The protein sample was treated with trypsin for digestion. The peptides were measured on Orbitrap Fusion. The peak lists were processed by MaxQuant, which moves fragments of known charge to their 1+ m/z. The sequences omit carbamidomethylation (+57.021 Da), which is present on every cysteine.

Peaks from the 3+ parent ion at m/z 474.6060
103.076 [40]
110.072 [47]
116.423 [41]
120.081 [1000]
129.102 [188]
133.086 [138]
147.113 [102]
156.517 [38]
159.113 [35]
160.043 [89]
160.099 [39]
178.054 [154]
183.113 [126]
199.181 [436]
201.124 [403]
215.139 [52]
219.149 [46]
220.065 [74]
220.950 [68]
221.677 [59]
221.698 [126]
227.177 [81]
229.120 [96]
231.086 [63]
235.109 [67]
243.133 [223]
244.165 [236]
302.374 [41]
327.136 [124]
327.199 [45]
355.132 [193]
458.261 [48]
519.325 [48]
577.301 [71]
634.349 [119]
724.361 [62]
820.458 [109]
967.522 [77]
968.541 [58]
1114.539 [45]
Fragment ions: 120.081 -> imm(F); 129.102 -> y(1)-H2O; 147.113 -> y(1); 199.181 -> a(2); 201.124 -> int EV-CO; 215.139 -> int LE-CO; 227.177 -> b(2); 229.120 -> int EV; 235.109 -> int FS; 243.133 -> int LE; 244.165 -> y(2); 519.325 -> y(4); 634.349 -> y(5); 820.458 -> y(7); 967.522 -> y(8)
Candidate: LLEVFSVDKFPK, firm, 99%
Calculated monoisotopic mass: 1420.7966 Da | Explained intensity: 63% | Cleavages seen: 7 of 11 | Order taken from the database: E3-V4, S6-V7, K9-F10